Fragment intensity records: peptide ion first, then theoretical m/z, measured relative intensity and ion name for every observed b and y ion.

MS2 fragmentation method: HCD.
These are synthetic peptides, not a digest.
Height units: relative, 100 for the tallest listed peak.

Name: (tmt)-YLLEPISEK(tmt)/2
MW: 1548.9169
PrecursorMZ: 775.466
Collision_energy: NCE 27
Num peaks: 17
376.276 23 y1
393.234 38 b1
401.747 1 y5 2+
505.318 7 y2
506.318 37 b2
592.350 15 y3
619.402 36 b3
705.434 2 y4
748.444 93 b4
802.487 100 y5
845.497 2 b5
931.530 21 y6
958.581 5 b6
1044.614 16 y7
1045.613 7 b7
1157.698 13 y8
1174.656 5 b8

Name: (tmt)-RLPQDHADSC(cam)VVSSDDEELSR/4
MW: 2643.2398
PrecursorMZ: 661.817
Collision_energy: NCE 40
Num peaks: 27
175.119 39 y1
262.151 16 y2
326.189 7 b6 3+
349.868 3 b7 3+
375.235 15 y3
386.271 10 b1
388.210 55 b8 3+
417.221 20 b9 3+
420.250 92 b5 2+
470.565 4 b10 3+
488.780 44 b6 2+
499.355 5 b2
504.278 16 y4
524.298 18 b7 2+
581.812 100 b8 2+
625.328 34 b9 2+
633.320 38 y5
705.343 24 b10 2+
748.347 29 y6
754.878 7 b11 2+
804.412 4 b12 2+
839.494 37 b5
863.374 20 y7
950.406 26 y8
1037.438 68 y9
1136.507 20 y10
1235.575 3 y11

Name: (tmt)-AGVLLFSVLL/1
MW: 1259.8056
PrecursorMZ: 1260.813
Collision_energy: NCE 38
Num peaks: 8
301.207 16 b1
358.229 34 b2
457.297 100 b3
570.381 99 b4
683.465 55 b5
830.534 29 b6
917.566 26 b7
1016.634 4 b8

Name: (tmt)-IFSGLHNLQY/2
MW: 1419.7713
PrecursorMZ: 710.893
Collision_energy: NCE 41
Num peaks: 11
182.081 2 y1
343.254 14 b1
442.763 18 b6 2+
490.323 9 b2
499.785 18 b7 2+
556.327 2 b8 2+
577.355 11 b3
634.376 71 b4
747.460 100 b5
884.519 4 b6
998.562 2 b7

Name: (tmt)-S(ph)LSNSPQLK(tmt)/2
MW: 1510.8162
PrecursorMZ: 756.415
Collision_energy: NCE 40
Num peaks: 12
357.739 5 y4 2+
376.276 100 y1
397.169 27 b1
489.360 40 y2
617.418 8 y3
711.328 2 b4
714.471 68 y4
798.360 2 b5
801.503 18 y5
915.546 8 y6
1002.578 9 y7
1115.662 4 y8

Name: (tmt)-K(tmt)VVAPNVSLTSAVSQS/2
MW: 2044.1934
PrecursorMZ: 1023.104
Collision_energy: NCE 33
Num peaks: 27
234.108 10 y2
321.140 12 y3
420.209 5 y4
491.246 2 y5
578.278 1 y6
587.428 16 b1
627.403 100 b8 2+
679.326 1 y7
683.945 70 b9 2+
686.497 15 b2
734.469 81 b10 2+
777.985 34 b11 2+
785.565 30 b3
813.503 32 b12 2+
856.602 49 b4
863.037 22 b13 2+
906.553 8 b14 2+
970.583 2 b15 2+
1067.698 8 b6
1166.766 14 b7
1189.606 1 y12
1253.798 9 b8
1366.882 8 b9
1467.930 5 b10
1554.962 2 b11
1625.999 2 b12
1725.068 1 b13

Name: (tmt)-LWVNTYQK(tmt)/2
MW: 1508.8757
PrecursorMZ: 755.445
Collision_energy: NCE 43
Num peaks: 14
343.254 100 b1
376.276 33 y1
504.334 20 y2
529.334 45 b2
628.402 17 b3
667.398 13 y3
742.445 13 b4
768.445 8 y4
843.493 5 b5
882.488 9 y5
981.557 4 y6
1006.556 2 b6
1134.615 1 b7
1167.636 2 y7

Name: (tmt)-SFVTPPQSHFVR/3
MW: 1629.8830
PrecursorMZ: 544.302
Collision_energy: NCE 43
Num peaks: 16
175.119 24 y1
274.187 5 y2
279.661 5 y4 2+
317.202 38 b1
323.177 5 y5 2+
421.256 13 y3
435.733 11 y7 2+
464.271 100 b2
484.259 2 y8 2+
558.315 11 y4
563.339 64 b3
645.347 28 y5
664.387 33 b4
773.405 15 y6
870.458 39 y7
967.511 10 y8

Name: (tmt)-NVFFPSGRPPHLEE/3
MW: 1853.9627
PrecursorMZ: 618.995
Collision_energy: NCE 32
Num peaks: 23
148.060 5 y1
277.103 6 y2
344.213 10 b1
390.187 5 y3
439.230 1 y7 2+
443.282 66 b2
559.783 27 y10 2+
567.817 29 b8 2+
590.350 100 b3
616.343 5 b9 2+
624.299 2 y5
633.317 4 y11 2+
664.869 4 b10 2+
721.352 11 y6
733.399 95 b11 2+
737.418 45 b4
789.941 15 b12 2+
854.462 3 b13 2+
877.453 1 y7
934.474 6 y8
1021.506 12 y9
1118.559 33 y10
1265.627 3 y11

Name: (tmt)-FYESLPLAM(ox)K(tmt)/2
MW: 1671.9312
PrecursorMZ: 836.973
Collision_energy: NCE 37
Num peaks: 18
376.276 30 y1
377.239 53 b1
523.311 8 y2
540.302 29 b2
594.348 8 y3
669.345 61 b3
707.432 3 y4
756.377 100 b4
804.485 65 y5
869.461 97 b5
917.569 5 y6
966.513 8 b6
1004.601 5 y7
1079.597 18 b7
1133.644 3 y8
1150.635 18 b8
1296.707 5 y9
1297.670 2 b9

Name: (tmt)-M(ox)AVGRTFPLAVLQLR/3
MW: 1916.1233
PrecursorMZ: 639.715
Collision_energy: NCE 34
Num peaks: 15
175.119 100 y1
380.720 29 b5 2+
455.298 43 y8 2+
504.779 14 b7 2+
529.346 14 y4
628.414 14 y5
645.366 43 b10 2+
694.900 43 b11 2+
699.451 43 y6
735.451 14 y13 2+
751.442 14 b12 2+
770.970 71 y14 2+
815.471 29 b13 2+
909.588 57 y8
1157.704 14 y10

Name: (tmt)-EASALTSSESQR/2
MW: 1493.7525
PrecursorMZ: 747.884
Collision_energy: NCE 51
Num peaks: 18
175.119 73 y1
303.178 9 y2
359.213 70 b1
390.210 24 y3
430.250 42 b2
517.282 84 b3
519.252 3 y4
588.319 100 b4
606.284 5 y5
693.316 4 y6
701.403 29 b5
794.364 2 y7
802.451 6 b6
889.483 1 b7
907.448 2 y8
978.485 1 y9
1065.517 1 y10
1136.554 1 y11

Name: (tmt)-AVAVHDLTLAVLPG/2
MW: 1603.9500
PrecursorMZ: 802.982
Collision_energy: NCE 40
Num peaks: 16
173.092 49 y2
286.176 6 y3
301.207 6 b1
400.276 9 b2
468.279 97 b7 2+
471.313 45 b3
518.803 100 b8 2+
569.366 6 y6
570.381 79 b4
575.345 21 b9 2+
610.864 21 b10 2+
707.440 15 b5
783.497 6 y8
822.467 18 b6
935.551 6 b7
1036.599 3 b8